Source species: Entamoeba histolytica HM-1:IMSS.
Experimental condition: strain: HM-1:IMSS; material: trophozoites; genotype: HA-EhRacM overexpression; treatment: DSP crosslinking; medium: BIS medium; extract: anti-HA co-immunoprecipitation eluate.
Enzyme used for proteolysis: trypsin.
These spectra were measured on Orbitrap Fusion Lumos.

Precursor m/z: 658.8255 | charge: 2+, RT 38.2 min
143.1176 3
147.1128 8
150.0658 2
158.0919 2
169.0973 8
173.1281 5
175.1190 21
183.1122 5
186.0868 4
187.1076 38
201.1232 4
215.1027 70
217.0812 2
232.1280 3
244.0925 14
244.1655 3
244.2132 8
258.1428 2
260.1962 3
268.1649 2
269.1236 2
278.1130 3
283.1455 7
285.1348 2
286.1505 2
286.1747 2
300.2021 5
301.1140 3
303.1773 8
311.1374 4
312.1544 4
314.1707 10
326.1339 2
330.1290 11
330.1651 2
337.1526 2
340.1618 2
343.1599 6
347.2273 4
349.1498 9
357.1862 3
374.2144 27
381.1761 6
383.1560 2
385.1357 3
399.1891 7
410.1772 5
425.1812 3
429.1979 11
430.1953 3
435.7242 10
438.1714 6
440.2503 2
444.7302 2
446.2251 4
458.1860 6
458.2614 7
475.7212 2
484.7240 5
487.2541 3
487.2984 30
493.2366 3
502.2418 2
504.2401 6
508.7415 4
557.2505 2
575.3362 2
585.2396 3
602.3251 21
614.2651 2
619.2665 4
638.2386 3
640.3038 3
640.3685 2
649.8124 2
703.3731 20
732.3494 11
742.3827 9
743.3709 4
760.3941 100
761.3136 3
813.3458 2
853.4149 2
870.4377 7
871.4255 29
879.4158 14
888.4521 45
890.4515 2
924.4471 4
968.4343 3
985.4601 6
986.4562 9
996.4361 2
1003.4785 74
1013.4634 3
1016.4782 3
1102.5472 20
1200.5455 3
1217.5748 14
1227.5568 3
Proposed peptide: VDVDQGTDIAQR
Confidence: confident
Calculated monoisotopic mass: 1315.6368 Da | Precursor error: -0.3 ppm | Explained intensity: 73% | Bonds covered: 11 of 11 | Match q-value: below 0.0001
Fragment ions: y1+ (175.12), y2+ (303.18), y3+ (374.21), y4+ (487.30), y5+ (602.33), y6+ (703.37), y7+ (760.39), y8+ (888.45), y8++ (444.73), y9+ (1003.48), y9++ (502.24), y10+ (1102.55), y11+ (1217.57), b2+ (215.10), b3+ (314.17), b4+ (429.20), b5+ (557.25), y1-NH3+ (158.09), y2-NH3+ (286.15), y3-NH3+ (357.19), y7-H2O+ (742.38), y7-NH3+ (743.37), y8-H2O+ (870.44), y8-NH3+ (871.43), y8-H2O++ (435.72), y9-H2O+ (985.46), y9-NH3+ (986.46), y9-H2O++ (493.24), y11-NH3+ (1200.55), a2+ (187.11), a3+ (286.17), internal QG (186.09), internal TD (217.08), internal DQ (244.09), internal TDI-H2O (312.15), internal DVD (330.13), internal TDI (330.17), internal VDQ (343.16), internal DVDQ (458.19)
Probable second peptide in the scan: GGGEHFIDEAER, 2+, precursor 658.80. Ions: b4+ (301.11), b5+ (438.17), y4+ (504.24), b6+ (585.24), y5+ (619.27), y6+ (732.35), y7+ (879.42), y8+ (1016.48)